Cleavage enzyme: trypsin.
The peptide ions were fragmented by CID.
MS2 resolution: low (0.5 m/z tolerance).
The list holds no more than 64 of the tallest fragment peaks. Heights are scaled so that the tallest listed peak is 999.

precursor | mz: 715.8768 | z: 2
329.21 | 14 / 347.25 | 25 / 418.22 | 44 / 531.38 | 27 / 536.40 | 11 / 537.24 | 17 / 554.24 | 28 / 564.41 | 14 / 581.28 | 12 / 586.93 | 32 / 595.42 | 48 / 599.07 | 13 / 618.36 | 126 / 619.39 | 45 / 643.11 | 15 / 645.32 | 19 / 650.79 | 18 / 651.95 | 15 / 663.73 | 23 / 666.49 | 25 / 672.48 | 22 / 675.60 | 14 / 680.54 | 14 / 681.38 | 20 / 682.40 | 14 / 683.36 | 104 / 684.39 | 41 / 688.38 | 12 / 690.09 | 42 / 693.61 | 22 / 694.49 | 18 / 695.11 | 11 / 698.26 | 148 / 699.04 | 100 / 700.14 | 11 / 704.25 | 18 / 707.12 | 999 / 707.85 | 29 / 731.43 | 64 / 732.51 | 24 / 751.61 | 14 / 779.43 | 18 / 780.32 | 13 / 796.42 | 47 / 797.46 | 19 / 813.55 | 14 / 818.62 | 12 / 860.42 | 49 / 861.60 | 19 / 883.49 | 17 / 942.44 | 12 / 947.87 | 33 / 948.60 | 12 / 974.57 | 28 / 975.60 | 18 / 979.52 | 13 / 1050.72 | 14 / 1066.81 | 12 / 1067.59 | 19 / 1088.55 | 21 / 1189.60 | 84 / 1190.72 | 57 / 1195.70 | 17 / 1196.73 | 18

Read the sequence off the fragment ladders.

The neutral mass calculated from the precursor m/z 715.8768 and charge 2+ is 1429.739 Da.

Reading the y ions from the C-terminus, with water plus a proton (19.018) as the start:
y(n) 347.25: +328.23 = residues left unassigned
y(n) 418.22: +70.97 = A
y(n) 531.38: +113.16 = L/I
y(n) 618.36: +86.98 = S
y(n) 731.43: +113.07 = L/I
y(n) 860.42: +128.99 = E
y(n) 974.57: +114.15 = N
y(n) 1088.55: +113.98 = N
y(n) 1189.60: +101.05 = T
Gap between the last y ion and the whole peptide (MH+): 241.15 = possibly K/Q + L/I (order not shown)

So far the sequence reads <gap 241.15>TNNELSLA<gap 328.23>, with masses in place of the unread parts. Mass does not tell L from I, so L stands for either.

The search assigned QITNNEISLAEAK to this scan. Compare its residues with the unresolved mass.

241.15 Da is QI, whose residues add up to 241.143.
328.23 Da is EAK, whose residues add up to 328.175.
Its calculated mass is 1429.741 Da, and the precursor gives 1429.739.

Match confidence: almost certain, 99%
Peak annotations: 347.25 y3; 418.22 y4; 531.38 y5; 618.36 y6; 731.43 y7; 860.42 y8; 974.57 y9; 1088.55 y10; 1189.60 y11; 595.42 y11++; 554.24 b5-NH3; 683.36 b6-NH3; 796.42 b7-NH3; 707.12 prec-H2O++; 619.39 y6 13C; 684.39 b6-NH3 13C; 732.51 y7 13C; 797.46 b7-NH3 13C; 861.60 y8 13C; 975.60 y9 13C; 1190.72 y11 13C